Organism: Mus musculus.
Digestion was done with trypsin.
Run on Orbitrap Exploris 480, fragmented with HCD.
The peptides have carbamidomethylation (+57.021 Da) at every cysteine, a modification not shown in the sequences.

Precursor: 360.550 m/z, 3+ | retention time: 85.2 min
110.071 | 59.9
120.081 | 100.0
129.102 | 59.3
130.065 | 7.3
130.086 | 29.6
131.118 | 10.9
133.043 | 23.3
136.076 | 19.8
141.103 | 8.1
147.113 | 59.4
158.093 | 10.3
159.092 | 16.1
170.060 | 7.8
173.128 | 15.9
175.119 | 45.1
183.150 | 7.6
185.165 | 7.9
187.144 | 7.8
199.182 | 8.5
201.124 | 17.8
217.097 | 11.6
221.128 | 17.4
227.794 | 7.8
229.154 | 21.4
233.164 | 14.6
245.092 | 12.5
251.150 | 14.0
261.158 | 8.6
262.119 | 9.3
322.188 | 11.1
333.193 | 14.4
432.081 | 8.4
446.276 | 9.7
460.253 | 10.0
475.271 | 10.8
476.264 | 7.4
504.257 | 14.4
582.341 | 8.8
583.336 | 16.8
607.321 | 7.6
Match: IQAALHLWK
Probability correct: 99%
Mods: none; Monoisotopic mass: 1078.6287 Da; Backbone bonds with an ion: 4 of 8; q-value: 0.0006; From protein: Tetratricopeptide repeat protein 39B (Ttc39b, Q8BYY4); Protein positions: 604-612; Observed mass: 1078.628 Da; Residues whose order the peaks leave open: I1-L5
Peak labels:
ion	m/z
imm. H	110.071
y1-H2O	129.102
y1-NH3	130.086
y1	147.113
imm. W	159.092
int ALH	322.188
y2	333.193
y3	446.276
y8-NH3²⁺	475.271
y4	583.336